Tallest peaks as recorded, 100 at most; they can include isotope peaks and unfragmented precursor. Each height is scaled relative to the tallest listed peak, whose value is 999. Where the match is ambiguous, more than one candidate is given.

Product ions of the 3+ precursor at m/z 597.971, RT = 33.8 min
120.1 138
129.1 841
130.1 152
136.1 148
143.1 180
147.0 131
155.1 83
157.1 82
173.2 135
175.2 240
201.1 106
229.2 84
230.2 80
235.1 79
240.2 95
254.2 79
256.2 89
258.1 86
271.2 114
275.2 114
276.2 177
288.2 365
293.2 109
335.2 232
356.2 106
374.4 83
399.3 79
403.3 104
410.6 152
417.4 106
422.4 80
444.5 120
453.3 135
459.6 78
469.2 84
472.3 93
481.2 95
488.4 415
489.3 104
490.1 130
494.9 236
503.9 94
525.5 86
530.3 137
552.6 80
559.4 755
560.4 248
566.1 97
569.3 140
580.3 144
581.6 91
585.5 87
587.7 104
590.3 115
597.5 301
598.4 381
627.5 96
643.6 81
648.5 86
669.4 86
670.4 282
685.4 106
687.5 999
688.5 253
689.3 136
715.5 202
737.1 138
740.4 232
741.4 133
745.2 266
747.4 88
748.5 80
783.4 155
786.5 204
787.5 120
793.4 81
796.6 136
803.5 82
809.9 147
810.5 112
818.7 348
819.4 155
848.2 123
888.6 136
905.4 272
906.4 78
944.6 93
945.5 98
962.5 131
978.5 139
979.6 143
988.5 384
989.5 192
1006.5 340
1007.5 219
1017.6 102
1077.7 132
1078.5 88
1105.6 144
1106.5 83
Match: (+57.02)-VFDRDGTGTVQAAELR (more likely than not, 80%)
Observed mass: 1790.891 Da
Peak labels:
m/z 687.5: y6
m/z 129.1: a1
m/z 559.4: y5
m/z 488.4: y4
m/z 988.5: b9-H2O
m/z 288.2: y2
m/z 818.7: y15²⁺
m/z 1006.5: b9
m/z 670.4: y6-NH3
m/z 905.4: b8
m/z 745.2: y14²⁺
m/z 560.4: y5 13C
m/z 175.2: y1
m/z 1007.5: b9 13C
m/z 786.5: y7
m/z 989.5: b9-H2O 13C
m/z 1105.6: b10
m/z 120.1: immonium F
m/z 453.3: b8²⁺
m/z 444.5: y8²⁺ or b8-H2O²⁺
m/z 787.5: y7 13C
m/z 417.4: y3
m/z 489.3: y4 13C
m/z 503.9: b9²⁺
m/z 944.6: y9
m/z 747.4: b6
m/z 669.4: y6-H2O
m/z 374.4: b6²⁺
m/z 1106.5: b10 13C
m/z 157.1: b1
m/z 399.3: y3-H2O
m/z 906.4: b8 13C

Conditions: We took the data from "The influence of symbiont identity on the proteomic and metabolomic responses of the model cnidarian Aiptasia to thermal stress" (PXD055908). In terms of species, the sample is from Exaiptasia diaphana. The sample: material: host tissue fraction (symbionts removed). Digested with trypsin. Measured on Orbitrap Fusion Lumos (HCD). MS2 resolution: low (0.5 m/z tolerance).